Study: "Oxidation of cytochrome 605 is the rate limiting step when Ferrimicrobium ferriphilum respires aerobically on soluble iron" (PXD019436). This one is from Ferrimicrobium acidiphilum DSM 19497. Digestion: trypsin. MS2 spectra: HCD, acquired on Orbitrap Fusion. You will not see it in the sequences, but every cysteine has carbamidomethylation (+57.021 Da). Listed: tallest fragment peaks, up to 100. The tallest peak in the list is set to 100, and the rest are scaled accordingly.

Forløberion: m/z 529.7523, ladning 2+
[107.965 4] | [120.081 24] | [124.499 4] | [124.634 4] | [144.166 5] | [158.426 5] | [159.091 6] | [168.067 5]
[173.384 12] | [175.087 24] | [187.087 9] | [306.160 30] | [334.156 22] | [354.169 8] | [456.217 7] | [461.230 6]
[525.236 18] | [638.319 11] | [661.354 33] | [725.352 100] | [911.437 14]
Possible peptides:
  FWSLSGM[Oxidation]SK: 99%
Molecular formula: C48H71N11O14S
Matched intensity: 75%
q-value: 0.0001
Taxon: Ferrimicrobium acidiphilum
Order not fixed by the main ion series: S5-K9
Ions assigned:
y5 525.24
y6 638.32
y7 725.35
y8 911.44
y8 2+ 456.22
b2 334.16
y7-CH4SO 661.35
a2 306.16
immonium F 120.08
immonium W 159.09